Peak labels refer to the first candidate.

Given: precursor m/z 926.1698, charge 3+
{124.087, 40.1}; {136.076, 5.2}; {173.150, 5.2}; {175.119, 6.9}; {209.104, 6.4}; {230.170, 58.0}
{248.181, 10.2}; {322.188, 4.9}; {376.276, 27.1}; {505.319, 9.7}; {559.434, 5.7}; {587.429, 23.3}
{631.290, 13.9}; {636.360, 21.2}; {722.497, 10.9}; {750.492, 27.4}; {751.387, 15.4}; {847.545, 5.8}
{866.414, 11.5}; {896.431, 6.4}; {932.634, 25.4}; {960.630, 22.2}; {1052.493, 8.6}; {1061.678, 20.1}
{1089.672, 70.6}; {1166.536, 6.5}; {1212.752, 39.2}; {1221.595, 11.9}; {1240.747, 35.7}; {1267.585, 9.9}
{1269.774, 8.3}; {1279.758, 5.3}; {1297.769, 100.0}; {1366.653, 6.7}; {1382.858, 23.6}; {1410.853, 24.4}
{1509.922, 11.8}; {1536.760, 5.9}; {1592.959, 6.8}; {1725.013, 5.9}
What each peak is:
| m/z | ion |
|---|---|
| 376.28 | y1 |
| 505.32 | y2 |
| 636.36 | y3 |
| 751.39 | y4 |
| 866.41 | y5 |
| 1052.49 | y6 |
| 1166.54 | y7 |
| 1267.59 | y8 |
| 587.43 | b1 |
| 750.49 | b2 |
| 847.55 | b3 |
| 960.63 | b4 |
| 1089.67 | b5 |
| 1509.92 | b9 |
| 1725.01 | b11 |
| 1592.96 | b10-H2O |
| 559.43 | a1 |
| 722.50 | a2 |
| 932.63 | a4 |
| 1061.68 | a5 |
| 136.08 | immonium Y |
| 230.17 | whole tag |
Peptide: [TMT6plex]-K[TMT6plex]YPIEHGIITNWDDMEK[TMT6plex] 0.99
Mods: a TMT 6/10/11-plex tag on the N-terminus, a TMT 6/10/11-plex tag on K1 and a TMT 6/10/11-plex tag on K17
Matched intensity: 54%
Bond coverage: 13 of 16
Cleavage: one end was not made by the enzyme

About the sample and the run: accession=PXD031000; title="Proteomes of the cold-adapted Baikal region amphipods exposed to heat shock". Proteolysis was carried out with trypsin. Which instrument? Q Exactive. Multiply charged fragments may be listed at their singly charged m/z, since the data were charge-deconvoluted.